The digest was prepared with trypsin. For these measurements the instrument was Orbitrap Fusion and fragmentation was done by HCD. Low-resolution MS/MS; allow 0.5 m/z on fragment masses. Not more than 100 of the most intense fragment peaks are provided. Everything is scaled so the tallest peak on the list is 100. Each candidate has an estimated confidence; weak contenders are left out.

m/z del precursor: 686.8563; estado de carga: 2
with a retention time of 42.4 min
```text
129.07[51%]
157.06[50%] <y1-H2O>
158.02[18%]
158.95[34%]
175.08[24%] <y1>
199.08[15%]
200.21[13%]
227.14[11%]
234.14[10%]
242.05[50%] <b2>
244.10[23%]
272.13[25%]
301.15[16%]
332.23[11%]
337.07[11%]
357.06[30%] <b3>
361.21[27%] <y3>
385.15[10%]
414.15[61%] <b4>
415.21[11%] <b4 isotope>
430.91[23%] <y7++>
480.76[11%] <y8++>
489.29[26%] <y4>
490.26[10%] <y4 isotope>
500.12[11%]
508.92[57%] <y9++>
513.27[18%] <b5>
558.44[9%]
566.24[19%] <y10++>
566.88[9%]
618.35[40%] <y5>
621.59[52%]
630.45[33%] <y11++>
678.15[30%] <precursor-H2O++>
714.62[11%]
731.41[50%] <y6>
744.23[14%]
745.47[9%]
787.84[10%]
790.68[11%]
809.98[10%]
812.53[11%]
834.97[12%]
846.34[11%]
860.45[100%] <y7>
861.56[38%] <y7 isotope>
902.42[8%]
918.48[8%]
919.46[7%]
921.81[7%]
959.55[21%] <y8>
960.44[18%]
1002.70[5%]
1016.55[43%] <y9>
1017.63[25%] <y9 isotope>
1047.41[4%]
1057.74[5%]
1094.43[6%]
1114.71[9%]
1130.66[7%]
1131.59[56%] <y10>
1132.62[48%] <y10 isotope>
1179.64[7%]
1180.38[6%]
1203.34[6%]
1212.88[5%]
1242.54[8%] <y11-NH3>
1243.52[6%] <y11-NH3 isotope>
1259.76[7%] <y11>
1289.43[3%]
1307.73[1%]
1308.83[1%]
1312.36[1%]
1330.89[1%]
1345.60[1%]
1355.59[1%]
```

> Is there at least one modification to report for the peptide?
Affirmative: acetylation on the N-terminus.

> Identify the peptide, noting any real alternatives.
{"(ac)-AQDGVELEKSVR": "99%"}

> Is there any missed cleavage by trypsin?
The peptide has 1, after K9.

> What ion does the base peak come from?
Ion: y7. m/z: 860.45. Corresponds to the last 7 residues (ELEKSVR), charge 1+.

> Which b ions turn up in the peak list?
b2, b3, b4 and b5.